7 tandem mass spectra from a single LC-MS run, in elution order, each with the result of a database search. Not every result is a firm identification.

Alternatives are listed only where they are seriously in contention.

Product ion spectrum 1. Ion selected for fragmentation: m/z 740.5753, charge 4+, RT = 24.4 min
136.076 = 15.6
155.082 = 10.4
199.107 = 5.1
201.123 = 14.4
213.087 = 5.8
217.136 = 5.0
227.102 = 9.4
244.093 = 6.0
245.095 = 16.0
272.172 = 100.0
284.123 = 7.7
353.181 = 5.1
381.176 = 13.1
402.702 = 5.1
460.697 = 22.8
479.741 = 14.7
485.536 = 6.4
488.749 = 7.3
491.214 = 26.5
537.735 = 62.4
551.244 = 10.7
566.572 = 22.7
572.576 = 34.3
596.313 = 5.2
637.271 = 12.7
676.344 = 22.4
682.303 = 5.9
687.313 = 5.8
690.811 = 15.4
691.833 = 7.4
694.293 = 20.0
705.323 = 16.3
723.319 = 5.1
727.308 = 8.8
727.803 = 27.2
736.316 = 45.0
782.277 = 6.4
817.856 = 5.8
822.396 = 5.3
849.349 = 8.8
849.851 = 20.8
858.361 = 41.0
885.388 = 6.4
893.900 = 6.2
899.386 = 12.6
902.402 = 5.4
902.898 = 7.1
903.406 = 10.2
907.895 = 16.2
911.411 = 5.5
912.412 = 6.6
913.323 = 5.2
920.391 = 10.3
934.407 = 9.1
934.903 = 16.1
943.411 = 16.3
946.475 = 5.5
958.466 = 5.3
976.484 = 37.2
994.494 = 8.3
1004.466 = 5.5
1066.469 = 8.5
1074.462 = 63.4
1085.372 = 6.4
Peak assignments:
ion	m/z
y2	272.172
y10	1074.462
y10 2+	537.735
b13 2+	736.316
b15 2+	858.361
y10-H3PO4	976.484
b15 3+	572.576
b13-NH3 2+	727.803
b13 3+	491.214
y8 2+	460.697
b15-NH3 2+	849.851
y6	694.293
b17 2+	943.411
b16 2+	907.895
b17-NH3 2+	934.903
PM(+15.99) internal	245.095
PGPE internal	381.176
y5	637.271
b16-NH3 2+	899.386
GP internal	155.082
y8	920.391
PE internal	227.102
b17-H2O 2+	934.407
b15-H2O 2+	849.349
b13-H2O 2+	727.308
GPE internal	284.123
y10-H3PO4 2+	488.749
b2	244.093
y6-H3PO4	596.313
PE-CO internal	199.107
Best candidate: QDDQKEEGARGPC(+57.02)PM(+15.99)VAPGPEGPST(+79.97)PR [medium]; QDDQKEEGARGPC(+57.02)PM(+15.99)VAPGPEGPS(+79.97)TPR [very low]
The doubt is over which residue is modified.
Protein: Filensin (BFSP1, Q06002)

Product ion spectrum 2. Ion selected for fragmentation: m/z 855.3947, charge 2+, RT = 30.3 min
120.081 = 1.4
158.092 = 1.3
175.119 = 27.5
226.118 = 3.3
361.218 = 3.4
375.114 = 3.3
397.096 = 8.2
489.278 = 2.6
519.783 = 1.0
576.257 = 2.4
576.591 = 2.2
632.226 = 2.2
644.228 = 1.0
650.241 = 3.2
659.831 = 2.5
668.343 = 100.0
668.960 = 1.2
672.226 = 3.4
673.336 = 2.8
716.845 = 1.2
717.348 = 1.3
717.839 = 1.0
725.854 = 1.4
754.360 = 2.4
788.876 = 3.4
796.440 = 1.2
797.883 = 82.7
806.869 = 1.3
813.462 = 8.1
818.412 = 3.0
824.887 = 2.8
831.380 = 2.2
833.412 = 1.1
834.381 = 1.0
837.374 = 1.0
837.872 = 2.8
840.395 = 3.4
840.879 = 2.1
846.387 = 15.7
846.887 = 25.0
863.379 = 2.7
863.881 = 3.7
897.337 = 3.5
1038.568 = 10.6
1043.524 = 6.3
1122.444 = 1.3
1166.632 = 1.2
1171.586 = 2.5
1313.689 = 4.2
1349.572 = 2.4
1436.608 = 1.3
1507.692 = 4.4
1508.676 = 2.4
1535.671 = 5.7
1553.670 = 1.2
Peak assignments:
ion	m/z
y15 2+	797.883
y1	175.119
prec-NH3 2+	846.887
prec-H2O 2+	846.387
y9	1038.568
b4	397.096
y7	813.462
b15	1535.671
y12	1313.689
b9	897.337
b7	672.226
y3	361.218
y15-H2O 2+	788.876
PQ internal	226.118
y4	489.278
b13	1349.572
y14 2+	754.360
F immonium	120.081
y13 2+	725.854
y1-NH3	158.092
y13-NH3 2+	717.348
b14	1436.608
b11	1122.444
y11	1166.632
y13-H2O 2+	716.845
y7-NH3	796.440
a7	644.228
y9 2+	519.783
Best candidate: DSGDFGAPQPQVQSVR with a sodium ion in place of a proton (+21.982 Da) (unlocalised) [fairly high]
Protein: Beta-crystallin B2 (CRYBB2, P02522)

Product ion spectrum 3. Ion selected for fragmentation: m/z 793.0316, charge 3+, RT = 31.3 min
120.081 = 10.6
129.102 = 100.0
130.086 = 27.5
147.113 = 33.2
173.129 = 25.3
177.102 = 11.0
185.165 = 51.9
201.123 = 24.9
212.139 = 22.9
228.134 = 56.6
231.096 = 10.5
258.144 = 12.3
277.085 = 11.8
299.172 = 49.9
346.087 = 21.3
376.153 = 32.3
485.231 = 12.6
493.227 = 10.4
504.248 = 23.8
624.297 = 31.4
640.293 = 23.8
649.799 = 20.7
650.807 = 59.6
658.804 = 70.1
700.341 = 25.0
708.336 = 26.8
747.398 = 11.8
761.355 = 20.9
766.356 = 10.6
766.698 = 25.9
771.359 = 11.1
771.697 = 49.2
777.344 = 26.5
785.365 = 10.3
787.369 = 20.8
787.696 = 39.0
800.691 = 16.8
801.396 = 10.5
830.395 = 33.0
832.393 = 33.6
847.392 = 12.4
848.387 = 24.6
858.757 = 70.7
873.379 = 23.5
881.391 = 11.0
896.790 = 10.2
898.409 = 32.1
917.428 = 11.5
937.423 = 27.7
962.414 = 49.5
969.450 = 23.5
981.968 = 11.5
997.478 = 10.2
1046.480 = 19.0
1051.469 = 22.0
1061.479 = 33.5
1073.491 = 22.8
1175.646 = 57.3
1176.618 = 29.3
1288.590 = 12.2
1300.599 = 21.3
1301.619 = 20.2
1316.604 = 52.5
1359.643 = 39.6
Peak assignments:
ion	m/z
y1-H2O	129.102
y11 2+	658.804
y11	1316.604
b8	962.414
prec-CH4SO 3+	771.697
y7	832.393
b9	1061.479
y1	147.113
M(+15.99)EV internal	376.153
b8-CH4SO	898.409
y5	624.297
y16 2+	937.423
y1-NH3	130.086
y12 2+	708.336
b4	504.248
y8	969.450
b2-CH4SO	212.139
b18 2+	1051.469
DDD internal	346.087
y6	761.355
y11-H2O 2+	649.799
y8 2+	485.231
b7	847.392
y2-H2O	258.144
F immonium	120.081
FHAH internal	493.227
b9-CH4SO	997.478
Best candidate: KM(+15.99)EVIDDDVP(+15.99)SFHAHGYQEK [medium]

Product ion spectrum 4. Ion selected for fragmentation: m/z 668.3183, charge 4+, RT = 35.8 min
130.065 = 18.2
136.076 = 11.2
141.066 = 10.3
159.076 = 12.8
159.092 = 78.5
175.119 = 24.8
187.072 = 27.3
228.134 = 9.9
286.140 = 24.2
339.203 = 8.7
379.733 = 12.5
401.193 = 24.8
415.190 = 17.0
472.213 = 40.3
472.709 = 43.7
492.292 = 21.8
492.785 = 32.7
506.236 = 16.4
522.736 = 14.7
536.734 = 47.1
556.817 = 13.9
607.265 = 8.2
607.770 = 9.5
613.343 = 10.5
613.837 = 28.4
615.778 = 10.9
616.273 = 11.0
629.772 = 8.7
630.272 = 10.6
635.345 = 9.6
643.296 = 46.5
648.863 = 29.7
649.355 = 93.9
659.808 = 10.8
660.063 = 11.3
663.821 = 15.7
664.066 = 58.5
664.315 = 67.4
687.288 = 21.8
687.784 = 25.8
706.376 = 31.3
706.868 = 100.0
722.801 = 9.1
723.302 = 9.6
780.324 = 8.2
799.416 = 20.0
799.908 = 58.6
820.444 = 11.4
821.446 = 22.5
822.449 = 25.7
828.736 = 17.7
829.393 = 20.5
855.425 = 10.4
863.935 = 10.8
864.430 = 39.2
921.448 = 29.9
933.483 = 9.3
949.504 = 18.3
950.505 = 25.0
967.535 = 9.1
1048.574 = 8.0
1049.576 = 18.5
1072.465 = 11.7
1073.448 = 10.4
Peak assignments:
ion	m/z
y12 2+	706.868
y11 2+	649.355
W immonium	159.092
prec-NH3 4+ 13C	664.315
y13 2+	799.908
prec-NH3 4+	664.066
b8 2+	536.734
b5	643.296
b7 2+	472.213
y14 2+	864.430
y8 2+	492.785
y15 2+	921.448
y10 2+	613.837
b2	187.072
b10 2+ 13C	687.784
y1	175.119
b10 2+	687.288
y19 3+	828.736
b6 2+	415.190
b4	506.236
prec-H2O 4+	663.821
y9 2+	556.817
a2	159.076
y6 2+	379.733
b8	1072.465
Y immonium	136.076
b9 2+ 13C	630.272
y14-H2O 2+	855.425
b11 2+ 13C	723.302
y8-NH3	967.535
b11 2+	722.801
b9 2+	629.772
Best candidate: GEYRHWNEWDANQPQ(+0.98)LQSVRR [low]; GEYRHWNEWDANQPQLQ(+0.98)SVRR [very low]; GEYRHWNEWDAN(+0.98)QPQLQSVRR [very low]; GEYRHWNEWDANQ(+0.98)PQLQSVRR [very low]
The doubt is over which residue is modified.
Protein: Beta-crystallin B3 (CRYBB3, P19141)

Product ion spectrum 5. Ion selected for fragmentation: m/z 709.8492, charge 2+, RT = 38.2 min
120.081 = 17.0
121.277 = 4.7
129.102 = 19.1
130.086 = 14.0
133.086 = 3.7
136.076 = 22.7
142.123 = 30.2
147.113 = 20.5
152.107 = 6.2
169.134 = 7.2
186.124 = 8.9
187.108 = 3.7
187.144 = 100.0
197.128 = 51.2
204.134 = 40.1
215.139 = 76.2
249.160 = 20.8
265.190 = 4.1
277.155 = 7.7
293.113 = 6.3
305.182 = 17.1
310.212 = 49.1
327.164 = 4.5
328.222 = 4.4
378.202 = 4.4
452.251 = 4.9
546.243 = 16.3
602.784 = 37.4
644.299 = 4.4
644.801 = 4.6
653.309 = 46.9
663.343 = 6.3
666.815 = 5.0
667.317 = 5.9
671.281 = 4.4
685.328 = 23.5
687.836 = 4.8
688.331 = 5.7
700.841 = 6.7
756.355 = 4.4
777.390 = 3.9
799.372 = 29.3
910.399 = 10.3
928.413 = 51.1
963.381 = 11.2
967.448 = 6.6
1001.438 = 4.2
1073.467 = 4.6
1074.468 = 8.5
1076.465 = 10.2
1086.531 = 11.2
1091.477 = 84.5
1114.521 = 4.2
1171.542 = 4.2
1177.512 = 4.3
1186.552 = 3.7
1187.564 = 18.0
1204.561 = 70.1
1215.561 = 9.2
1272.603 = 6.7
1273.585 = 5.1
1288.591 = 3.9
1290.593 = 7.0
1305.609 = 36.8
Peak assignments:
ion	m/z
a2	187.144
y9	1091.477
b2	215.139
y10	1204.561
b2-H2O	197.128
y8	928.413
b3-H2O	310.212
y11 2+	653.309
y2	204.134
y10 2+	602.784
y11	1305.609
Y immonium	136.076
LY-CO internal	249.160
y1	147.113
y1-H2O	129.102
a10	1187.564
y3	305.182
F immonium	120.081
y9 2+	546.243
y1-NH3	130.086
a9	1086.531
y8-H2O	910.399
b10	1215.561
y2-H2O	186.124
LY internal	277.155
prec-H2O 2+	700.841
b8	967.448
y6	663.343
y4	452.251
y11-NH3 2+	644.801
y9-H2O	1073.467
y11-H2O 2+	644.299
TLY internal	378.202
b3	328.222
b6	756.355
b9	1114.521
y11-NH3	1288.591
y7	777.390
y2-NH3	187.108
y10-H2O	1186.552
Best candidate: ITLYENPNFTGK with a sodium ion in place of a proton (+21.982 Da) (unlocalised) [fairly high]
Protein: Beta-crystallin B2 (CRYBB2, P02522)

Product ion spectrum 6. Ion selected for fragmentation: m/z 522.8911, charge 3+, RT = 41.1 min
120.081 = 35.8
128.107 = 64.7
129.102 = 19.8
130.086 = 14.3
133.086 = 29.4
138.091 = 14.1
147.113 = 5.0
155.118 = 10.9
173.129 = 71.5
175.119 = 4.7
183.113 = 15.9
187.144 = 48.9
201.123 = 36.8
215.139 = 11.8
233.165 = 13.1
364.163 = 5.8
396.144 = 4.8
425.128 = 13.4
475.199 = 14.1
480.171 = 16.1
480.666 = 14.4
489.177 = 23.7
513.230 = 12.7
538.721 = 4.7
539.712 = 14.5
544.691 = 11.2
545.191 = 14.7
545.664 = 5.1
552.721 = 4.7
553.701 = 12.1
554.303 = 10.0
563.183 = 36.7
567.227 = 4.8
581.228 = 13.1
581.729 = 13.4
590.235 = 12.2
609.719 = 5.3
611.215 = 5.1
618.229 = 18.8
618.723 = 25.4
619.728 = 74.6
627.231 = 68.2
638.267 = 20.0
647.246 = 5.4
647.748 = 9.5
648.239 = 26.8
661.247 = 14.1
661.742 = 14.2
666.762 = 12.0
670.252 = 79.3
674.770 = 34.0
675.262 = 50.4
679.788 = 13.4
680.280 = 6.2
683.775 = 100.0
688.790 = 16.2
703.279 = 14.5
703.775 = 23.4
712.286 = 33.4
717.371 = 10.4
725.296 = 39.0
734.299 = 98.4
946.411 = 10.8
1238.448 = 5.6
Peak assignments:
ion	m/z
y11 2+	683.775
y12 2+	734.299
a2	173.129
y10 2+	627.231
y11-NH3 2+	675.262
TL-CO internal	187.144
y12-H2O 2+	725.296
b2	201.123
F immonium	120.081
y11-H2O 2+	674.770
y10-NH3 2+	618.723
y8 2+	489.177
y1-H2O	129.102
y10-H2O 2+	618.229
y8-H2O 2+	480.171
b2-H2O	183.113
y9-H2O 2+ 13C	545.191
y8-NH3 2+	480.666
y1-NH3	130.086
y4-NH3	475.199
y9 2+	553.701
TL internal	215.139
y9-H2O 2+	544.691
y3	364.163
y1	147.113
Best candidate: VTLFEGENFQGC(+57.02)K with a calcium ion in place of two protons (+37.947 Da) (unlocalised) [fairly high]
Protein: Beta-crystallin A2 (CRYBA2, P26444)

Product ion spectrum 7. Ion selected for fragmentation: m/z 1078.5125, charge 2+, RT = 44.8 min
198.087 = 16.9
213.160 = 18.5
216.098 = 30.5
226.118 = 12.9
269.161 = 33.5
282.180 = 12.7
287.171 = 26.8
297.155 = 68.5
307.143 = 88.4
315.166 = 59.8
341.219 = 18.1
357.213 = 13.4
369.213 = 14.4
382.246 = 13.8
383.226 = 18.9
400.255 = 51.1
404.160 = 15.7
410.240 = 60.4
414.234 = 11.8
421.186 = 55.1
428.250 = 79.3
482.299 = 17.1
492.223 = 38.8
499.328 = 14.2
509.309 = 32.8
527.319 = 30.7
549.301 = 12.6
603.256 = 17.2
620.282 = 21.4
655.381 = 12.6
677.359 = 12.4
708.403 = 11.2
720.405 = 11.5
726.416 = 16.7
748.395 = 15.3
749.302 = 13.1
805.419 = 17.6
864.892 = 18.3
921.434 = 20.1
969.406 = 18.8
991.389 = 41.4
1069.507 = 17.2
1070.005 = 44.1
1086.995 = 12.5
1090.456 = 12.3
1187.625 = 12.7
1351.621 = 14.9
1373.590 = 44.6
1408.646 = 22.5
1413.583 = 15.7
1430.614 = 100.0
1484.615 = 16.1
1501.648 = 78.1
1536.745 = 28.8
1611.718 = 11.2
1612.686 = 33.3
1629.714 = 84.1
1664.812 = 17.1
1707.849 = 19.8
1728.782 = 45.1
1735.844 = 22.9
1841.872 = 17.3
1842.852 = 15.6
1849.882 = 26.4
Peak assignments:
ion	m/z
y12	1430.614
y2	307.143
y14	1629.714
b5	428.250
y13	1501.648
b4-H2O	297.155
b5-H2O	410.240
b4	315.166
y3	421.186
a5	400.255
y15	1728.782
y11	1373.590
prec-NH3 2+	1070.005
y8	991.389
y4	492.223
y14-NH3	1612.686
b6-H2O	509.309
b6	527.319
b3	216.098
b15	1536.745
a4	287.171
b18	1849.882
b17	1735.844
y5	620.282
y16 2+	921.434
a17	1707.849
VL internal	213.160
y15 2+	864.892
LVQ internal	341.219
y16	1841.872
prec-H2O 2+	1069.507
y5-NH3	603.256
b16	1664.812
b3-H2O	198.087
b8	726.416
y13-NH3	1484.615
y3-NH3	404.160
y12-NH3	1413.583
GSVL internal	357.213
AGP internal	226.118
b7	655.381
y9	1090.456
b8-H2O	708.403
Best candidate: AGSVLVQAGPWVGYEQANC(+57.02)K, carrying a sodium ion in place of a proton (+21.982 Da) at an undetermined site [fairly high]
Protein: Beta-crystallin B2 (CRYBB2, P02522)

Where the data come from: The biological material was derived from Bos taurus. The study characterises proteins that may form the extracellular diffusion barrier in the bovine lens. Three regions of the lens cortex, defined by dye penetration, were isolated by laser capture microdissection. Soluble and insoluble protein fractions from each region were compared by quantitative proteomics. Recorded for this sample: material: lens cortex (laser capture microdissected). Protease used: trypsin. Acquisition: HCD on Q Exactive Plus.